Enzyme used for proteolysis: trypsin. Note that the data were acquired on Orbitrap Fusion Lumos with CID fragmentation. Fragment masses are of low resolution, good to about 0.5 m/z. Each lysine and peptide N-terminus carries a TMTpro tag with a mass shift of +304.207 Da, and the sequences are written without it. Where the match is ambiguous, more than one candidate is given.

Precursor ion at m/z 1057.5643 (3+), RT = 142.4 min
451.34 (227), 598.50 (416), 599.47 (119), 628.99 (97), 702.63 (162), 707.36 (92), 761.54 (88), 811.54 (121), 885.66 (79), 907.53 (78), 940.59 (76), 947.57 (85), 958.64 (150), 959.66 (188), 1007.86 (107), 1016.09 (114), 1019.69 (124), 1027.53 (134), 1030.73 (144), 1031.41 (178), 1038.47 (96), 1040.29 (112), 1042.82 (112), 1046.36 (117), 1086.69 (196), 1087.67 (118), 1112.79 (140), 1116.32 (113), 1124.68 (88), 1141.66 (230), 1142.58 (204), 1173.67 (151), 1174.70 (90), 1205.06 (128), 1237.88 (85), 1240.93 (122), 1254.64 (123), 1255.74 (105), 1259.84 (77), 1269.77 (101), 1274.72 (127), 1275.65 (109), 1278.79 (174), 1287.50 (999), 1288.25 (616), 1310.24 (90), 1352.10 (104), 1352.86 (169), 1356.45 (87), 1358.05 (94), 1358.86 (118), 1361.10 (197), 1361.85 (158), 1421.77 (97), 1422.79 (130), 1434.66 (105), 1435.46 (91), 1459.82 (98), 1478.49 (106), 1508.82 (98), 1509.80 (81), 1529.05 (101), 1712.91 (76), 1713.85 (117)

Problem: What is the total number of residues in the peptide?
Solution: Number of residues: 23.

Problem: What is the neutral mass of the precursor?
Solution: 3169.671 Da = 3 × (m/z − 1.00728).

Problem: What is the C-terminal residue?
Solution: K (lysine).

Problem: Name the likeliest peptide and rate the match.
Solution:
1) QALNNLQSTFSGFGFINSENVFK [99%]

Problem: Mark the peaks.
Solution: {"y1": 451.34, "y2": 598.50, "y4": 811.54, "y6": 1027.53, "y7": 1141.66, "y8": 1254.64, "b6": 958.64, "b7": 1086.69, "b8": 1173.67, "b9": 1274.72, "b10": 1421.77, "b11": 1508.82, "b13": 1712.91, "b14++": 885.66, "b18++": 1116.32, "b20++": 1237.88, "b21++": 1287.50, "y7-NH3": 1124.68, "y2 isotope": 599.47, "b7 isotope": 1087.67, "y7 isotope": 1142.58, "b8 isotope": 1174.70, "y8 isotope": 1255.74, "b9 isotope": 1275.65, "b11 isotope": 1509.80}

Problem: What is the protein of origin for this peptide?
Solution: Replication factor C subunit 2 (RFC2, P35250), residues 231 to 253.